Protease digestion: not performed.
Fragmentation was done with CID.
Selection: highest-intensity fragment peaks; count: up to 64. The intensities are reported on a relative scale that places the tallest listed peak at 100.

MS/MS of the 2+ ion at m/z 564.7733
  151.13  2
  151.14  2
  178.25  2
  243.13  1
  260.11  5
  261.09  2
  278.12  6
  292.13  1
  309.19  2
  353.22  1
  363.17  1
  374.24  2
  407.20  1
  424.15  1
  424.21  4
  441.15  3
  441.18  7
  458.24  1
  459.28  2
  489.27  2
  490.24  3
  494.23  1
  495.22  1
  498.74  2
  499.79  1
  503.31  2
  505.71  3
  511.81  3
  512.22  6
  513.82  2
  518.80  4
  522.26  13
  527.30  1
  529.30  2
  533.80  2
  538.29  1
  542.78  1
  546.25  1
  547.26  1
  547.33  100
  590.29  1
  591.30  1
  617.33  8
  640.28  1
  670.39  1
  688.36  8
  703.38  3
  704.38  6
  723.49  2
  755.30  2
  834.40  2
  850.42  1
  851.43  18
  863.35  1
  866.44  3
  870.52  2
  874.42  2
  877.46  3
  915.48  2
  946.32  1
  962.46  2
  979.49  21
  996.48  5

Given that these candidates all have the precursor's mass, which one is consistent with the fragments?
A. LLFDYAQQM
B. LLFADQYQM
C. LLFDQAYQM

The answer is C.

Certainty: almost certain
Annotation: 979.49 [b8]; 851.43 [b7]; 617.33 [b5]; 688.36 [b6]; 441.18 [y3]; 512.22 [y4]; 278.12 [y2]; 260.11 [y2-H2O]; 261.09 [y2-NH3]; 489.27 [b4]; 962.46 [b8-NH3]; 834.40 [b7-NH3]; 755.30 [y6]; 374.24 [b3]; 363.17 [internal QAY]; 424.15 [y3-NH3]; 640.28 [y5]
Probable co-eluting peptide: YQIANIYEL, 2+, precursor 563.79. Ions: 292.13 [b2]; 424.21 [y3]; 590.29 [b5]; 703.38 [b6]; 866.44 [b7]